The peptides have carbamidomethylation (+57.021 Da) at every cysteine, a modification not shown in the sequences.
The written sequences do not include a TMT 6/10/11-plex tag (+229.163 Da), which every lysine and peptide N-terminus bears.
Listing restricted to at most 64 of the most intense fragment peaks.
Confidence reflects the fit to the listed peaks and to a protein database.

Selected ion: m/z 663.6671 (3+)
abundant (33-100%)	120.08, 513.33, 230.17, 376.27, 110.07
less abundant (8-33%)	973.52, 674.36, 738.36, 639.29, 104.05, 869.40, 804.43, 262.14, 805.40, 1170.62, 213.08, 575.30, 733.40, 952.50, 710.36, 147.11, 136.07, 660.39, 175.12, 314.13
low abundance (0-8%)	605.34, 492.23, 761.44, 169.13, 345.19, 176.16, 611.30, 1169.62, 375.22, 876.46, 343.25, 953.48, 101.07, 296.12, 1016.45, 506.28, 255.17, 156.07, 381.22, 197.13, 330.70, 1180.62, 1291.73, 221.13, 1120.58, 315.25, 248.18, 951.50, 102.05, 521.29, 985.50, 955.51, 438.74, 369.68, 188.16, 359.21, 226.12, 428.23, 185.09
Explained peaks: {"y1": 376.27, "y2": 513.33, "y3": 660.39, "y3²⁺": 330.70, "y4": 761.44, "y4²⁺": 381.22, "y5": 876.46, "y5²⁺": 438.74, "y6": 973.52, "y7": 1120.58, "b1": 345.19, "b2": 492.23, "b3": 639.29, "b4": 738.36, "b5": 869.40, "y6-H2O": 955.51, "b2-CH4SO": 428.23, "b3-CH4SO": 575.30, "b4-CH4SO": 674.36, "b5-CH4SO": 805.40, "a3": 611.30, "a4": 710.36, "int PD-CO": 185.09, "int PD": 213.08, "int PDT-H2O": 296.12, "int PDT": 314.13, "imm M": 104.05, "imm H": 110.07, "imm F": 120.08, "tag ion": 230.17}
Putative peptide: DM[+15.9949]FVMFPDTFHK (near certain, 99%)
Mods: oxidation on M2
Elemental formula: C87[13C]8H139N17[15N]2O23S2
Error: -7.4 ppm
Matched intensity: 72%
Protein's organism: Nematostella vectensis
Order taken from the database: none

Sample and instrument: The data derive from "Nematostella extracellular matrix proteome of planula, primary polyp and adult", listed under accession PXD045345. The analysed material came from Nematostella vectensis. Sample details: material: decellularized mesoglea (extracellular matrix). Cleavage enzyme: trypsin. Mass spectrometer: Q Exactive.